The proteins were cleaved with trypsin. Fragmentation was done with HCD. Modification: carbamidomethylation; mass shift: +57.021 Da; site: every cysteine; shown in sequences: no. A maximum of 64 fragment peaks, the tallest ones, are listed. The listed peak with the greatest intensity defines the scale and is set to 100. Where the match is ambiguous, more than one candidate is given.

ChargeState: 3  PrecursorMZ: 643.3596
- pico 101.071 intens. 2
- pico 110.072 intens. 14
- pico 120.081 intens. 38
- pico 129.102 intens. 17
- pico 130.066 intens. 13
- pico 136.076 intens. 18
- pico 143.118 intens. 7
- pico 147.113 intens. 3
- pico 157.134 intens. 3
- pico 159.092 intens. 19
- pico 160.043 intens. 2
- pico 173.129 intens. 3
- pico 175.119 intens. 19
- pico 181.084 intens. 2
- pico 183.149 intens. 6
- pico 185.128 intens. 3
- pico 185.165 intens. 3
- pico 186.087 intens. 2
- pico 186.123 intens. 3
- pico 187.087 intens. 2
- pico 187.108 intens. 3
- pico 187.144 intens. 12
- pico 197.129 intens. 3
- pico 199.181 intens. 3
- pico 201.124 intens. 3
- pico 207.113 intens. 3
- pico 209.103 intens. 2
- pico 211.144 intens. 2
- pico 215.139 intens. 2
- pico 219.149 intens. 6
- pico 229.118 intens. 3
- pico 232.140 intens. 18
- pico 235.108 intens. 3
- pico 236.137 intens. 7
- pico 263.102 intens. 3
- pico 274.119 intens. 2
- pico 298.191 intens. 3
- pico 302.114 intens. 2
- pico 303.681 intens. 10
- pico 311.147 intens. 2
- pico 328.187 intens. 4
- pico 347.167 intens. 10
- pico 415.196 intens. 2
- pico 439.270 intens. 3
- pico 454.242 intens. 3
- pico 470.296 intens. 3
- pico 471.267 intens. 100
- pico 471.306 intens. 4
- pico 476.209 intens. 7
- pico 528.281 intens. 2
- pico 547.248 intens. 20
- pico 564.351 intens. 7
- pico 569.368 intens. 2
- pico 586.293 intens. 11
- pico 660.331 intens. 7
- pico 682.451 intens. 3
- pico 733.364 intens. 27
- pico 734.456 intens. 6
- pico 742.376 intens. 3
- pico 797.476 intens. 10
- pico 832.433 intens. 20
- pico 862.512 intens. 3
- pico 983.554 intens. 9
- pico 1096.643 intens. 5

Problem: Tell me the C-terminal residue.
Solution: Arginine [R].

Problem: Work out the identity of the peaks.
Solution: 101.071 (Q immonium) | 120.081 (F immonium) | 159.092 (W immonium) | 175.119 (y1) | 201.124 (internal-ID-CO) | 229.118 (internal-ID) | 235.108 (internal-FD-CO) | 236.137 (y4++) | 263.102 (internal-FD) | 274.119 (internal-DW-CO) | 302.114 (internal-DW) | 328.187 (internal-IDV) | 415.196 (internal-IDW) | 454.242 (y4-NH3) | 470.296 (b4) | 471.267 (y4) | 528.281 (internal-IDWL) | 569.368 (b5) | 586.293 (y5) | 682.451 (b6) | 733.364 (y6) | 797.476 (b7) | 832.433 (y7) | 983.554 (b8) | 1096.643 (b9)

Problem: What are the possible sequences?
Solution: LKIDVIDWLVFDPAQR (prob. 99%)

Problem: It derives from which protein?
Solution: Nuclear pore complex protein Nup107 (NUP107, P57740, Homo sapiens), residues 670 to 685.